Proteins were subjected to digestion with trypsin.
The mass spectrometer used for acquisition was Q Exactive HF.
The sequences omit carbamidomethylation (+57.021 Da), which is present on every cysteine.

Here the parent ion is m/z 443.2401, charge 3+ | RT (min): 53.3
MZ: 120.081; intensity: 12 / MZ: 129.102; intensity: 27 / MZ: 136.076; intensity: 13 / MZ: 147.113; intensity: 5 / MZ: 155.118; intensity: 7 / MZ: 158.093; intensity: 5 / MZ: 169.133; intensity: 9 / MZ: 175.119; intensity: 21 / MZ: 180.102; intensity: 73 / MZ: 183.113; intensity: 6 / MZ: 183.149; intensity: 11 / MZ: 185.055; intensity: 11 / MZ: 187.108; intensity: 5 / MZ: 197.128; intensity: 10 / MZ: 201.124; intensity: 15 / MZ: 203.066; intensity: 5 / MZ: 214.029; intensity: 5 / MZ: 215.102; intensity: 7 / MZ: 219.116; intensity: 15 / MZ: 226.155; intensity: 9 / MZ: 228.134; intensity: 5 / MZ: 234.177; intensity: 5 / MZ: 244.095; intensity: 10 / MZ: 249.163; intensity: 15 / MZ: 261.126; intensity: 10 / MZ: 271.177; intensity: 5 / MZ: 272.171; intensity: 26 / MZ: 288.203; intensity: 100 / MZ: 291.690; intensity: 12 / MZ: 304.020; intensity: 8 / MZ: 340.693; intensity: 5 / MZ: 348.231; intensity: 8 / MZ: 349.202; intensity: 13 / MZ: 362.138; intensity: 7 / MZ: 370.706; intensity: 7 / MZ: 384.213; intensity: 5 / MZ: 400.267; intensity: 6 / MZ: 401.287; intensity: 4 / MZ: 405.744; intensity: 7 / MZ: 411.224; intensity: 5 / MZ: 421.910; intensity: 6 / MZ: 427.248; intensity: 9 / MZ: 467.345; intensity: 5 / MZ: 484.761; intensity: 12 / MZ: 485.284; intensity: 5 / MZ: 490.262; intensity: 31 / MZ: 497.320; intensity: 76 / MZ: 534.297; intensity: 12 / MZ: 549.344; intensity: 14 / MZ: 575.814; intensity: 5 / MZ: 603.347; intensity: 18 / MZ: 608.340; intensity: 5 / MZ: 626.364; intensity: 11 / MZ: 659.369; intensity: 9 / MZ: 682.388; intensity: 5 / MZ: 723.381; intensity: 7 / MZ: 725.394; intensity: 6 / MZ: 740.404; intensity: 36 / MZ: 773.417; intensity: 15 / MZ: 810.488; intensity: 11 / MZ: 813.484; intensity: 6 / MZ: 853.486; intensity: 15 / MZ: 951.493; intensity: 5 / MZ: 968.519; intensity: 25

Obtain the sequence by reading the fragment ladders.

Neutral precursor mass: 1326.698 Da, from m/z 443.2401 at charge 3+.

y series from the C-terminal end, starting value H2O + H+ (19.018):
y1 175.119: +156.101 = R
y2 272.171: +97.052 = P
y3 400.267: +128.096 = K
y4 497.320: +97.053 = P
y5 626.364: +129.044 = E
y6 740.404: +114.040 = N
y7 853.486: +113.082 = L/I
y8 968.519: +115.033 = D
Last y ion to whole peptide (MH+): 359.19 = a gap, left open

From these steps alone: {359.19}DLNEPKPR. L = Leu or Ile.

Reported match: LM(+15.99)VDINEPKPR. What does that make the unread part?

LM(+15.99)V weighs 359.188, for the gap of 359.19.
Total: 1326.697 Da calculated, 1326.698 Da from the precursor.

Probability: 99%
Peak identities: 175.119 y1 | 272.171 y2 | 400.267 y3 | 497.320 y4 | 249.163 y4^2+ | 626.364 y5 | 740.404 y6 | 370.706 y6^2+ | 853.486 y7 | 427.248 y7^2+ | 968.519 y8 | 484.761 y8^2+ | 534.297 y9^2+ | 261.126 b2 | 158.093 y1-NH3 | 723.381 y6-NH3 | 951.493 y8-NH3 | 197.128 b2-CH4SO | 411.224 b4-CH4SO | 421.910 parent-CH4SO^3+ | 362.138 internal M(+15.99)VD
Probably mixed in: DDKRPILSDLR (3+, m/z 443.25): 288.203 y2 | 490.262 y4 | 603.347 y5 | 725.394 b6 | 813.484 y7